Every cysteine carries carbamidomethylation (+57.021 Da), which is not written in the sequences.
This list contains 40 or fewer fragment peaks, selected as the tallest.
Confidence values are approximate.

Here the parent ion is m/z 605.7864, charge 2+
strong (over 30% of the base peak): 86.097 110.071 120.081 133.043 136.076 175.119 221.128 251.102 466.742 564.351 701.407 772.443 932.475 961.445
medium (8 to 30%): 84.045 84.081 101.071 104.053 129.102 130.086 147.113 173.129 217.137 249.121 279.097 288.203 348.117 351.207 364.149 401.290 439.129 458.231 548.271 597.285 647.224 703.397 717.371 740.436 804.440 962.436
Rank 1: DYCAHYLIR, probability 99%
Modified residues: only the fixed ones | Elemental formula: C54H79N15O15S | Calculated mass: 1209.5601 Da | Share of listed intensity explained: 63% | Cleavages seen: 8 of 8 | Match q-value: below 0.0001 | From protein: NADH dehydrogenase [ubiquinone] 1 beta subcomplex subunit 7 (Ndufb7, Q9CR61) | Species: Mus musculus | Observed mass: 1209.558 Da | Stretches of unproven order: none
What each peak is:
  86.097 imm L/I
  110.071 imm H
  133.043 imm C(cam)
  136.076 imm Y
  175.119 y1
  251.102 a2
  279.097 b2
  288.203 y2
  351.207 y5^2+
  401.290 y3
  439.129 b3
  458.231 y7-NH3^2+
  466.742 y7^2+
  548.271 y8^2+
  564.351 y4
  647.224 b5
  701.407 y5
  772.443 y6
  932.475 y7

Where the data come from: Source species: Mus musculus. Retinal proteomes of inherited retinal degeneration mouse models were compared with age- and sex-matched wild-type mice to find shared disease pathways and possible drug targets in retinitis pigmentosa. This set holds the rd10 cohort reared in darkness to postnatal day 28, then moved to cyclic light and sampled at postnatal day 38, with 6 rd10 and 6 wild-type retinas analysed by data-dependent acquisition. The sample: material: retina; genotype: wild type; health: healthy; time: postnatal day 38; setting: dark rearing to postnatal day 28, then cyclic light rearing for 9 days; sex: female. The peptides result from digestion with trypsin. Precursors were fragmented using HCD; instrument: Q Exactive.